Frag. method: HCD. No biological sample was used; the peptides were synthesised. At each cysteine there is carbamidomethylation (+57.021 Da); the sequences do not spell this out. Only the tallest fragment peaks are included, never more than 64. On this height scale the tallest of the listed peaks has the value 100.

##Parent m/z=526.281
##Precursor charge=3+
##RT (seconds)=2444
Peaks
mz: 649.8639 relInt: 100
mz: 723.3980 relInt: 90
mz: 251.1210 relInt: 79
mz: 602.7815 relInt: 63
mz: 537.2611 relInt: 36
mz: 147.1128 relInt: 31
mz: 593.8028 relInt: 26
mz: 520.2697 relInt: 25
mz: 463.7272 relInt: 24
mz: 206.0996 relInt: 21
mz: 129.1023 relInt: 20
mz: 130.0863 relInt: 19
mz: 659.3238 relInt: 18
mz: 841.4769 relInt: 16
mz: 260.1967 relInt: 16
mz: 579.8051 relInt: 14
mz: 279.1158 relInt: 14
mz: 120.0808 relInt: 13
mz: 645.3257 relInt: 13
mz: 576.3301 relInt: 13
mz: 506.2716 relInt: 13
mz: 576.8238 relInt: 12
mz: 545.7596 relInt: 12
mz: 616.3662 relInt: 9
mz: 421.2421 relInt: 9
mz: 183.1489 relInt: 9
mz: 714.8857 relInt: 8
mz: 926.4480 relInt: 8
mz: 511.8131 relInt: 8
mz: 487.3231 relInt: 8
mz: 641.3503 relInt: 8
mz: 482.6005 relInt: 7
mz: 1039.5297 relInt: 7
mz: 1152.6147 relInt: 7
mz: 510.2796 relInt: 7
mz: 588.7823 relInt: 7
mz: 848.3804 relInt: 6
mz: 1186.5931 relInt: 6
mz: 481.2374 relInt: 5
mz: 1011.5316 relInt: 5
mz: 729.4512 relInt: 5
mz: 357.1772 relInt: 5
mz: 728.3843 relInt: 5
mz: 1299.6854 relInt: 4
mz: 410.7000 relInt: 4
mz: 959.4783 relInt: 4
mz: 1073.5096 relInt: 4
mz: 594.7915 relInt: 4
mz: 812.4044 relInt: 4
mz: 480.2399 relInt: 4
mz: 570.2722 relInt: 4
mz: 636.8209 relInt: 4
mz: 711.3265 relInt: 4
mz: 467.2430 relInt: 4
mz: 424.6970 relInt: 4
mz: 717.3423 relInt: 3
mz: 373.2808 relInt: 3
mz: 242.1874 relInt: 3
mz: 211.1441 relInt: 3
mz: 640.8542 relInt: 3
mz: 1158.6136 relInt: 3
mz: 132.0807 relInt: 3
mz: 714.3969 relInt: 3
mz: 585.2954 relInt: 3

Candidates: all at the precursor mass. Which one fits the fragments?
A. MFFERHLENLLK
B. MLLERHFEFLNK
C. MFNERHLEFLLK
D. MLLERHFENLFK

It's A: MFFERHLENLLK. b and y ion matches: 18 for A, 2 for B, 8 for C and 2 for D.

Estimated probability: 0.99
Peak assignments:
y1: 147.1128
y2: 260.1967
y3: 373.2808
y4: 487.3231
y5: 616.3662
y6: 729.4512
y8++: 511.8131
y9++: 576.3301
y10++: 649.8639
y11++: 723.3980
y11+++: 482.6005
b2: 279.1158
b5: 711.3265
b6: 848.3804
b6++: 424.6970
b7++: 481.2374
b8++: 545.7596
b9++: 602.7815
b10++: 659.3238
y1-H2O: 129.1023
y1-NH3: 130.0863
y2-H2O: 242.1874
y10-H2O++: 640.8542
y10-NH3++: 641.3503
y11-H2O++: 714.3969
y11-NH3++: 714.8857
a2: 251.1210
internal LEN: 357.1772
imm F: 120.0808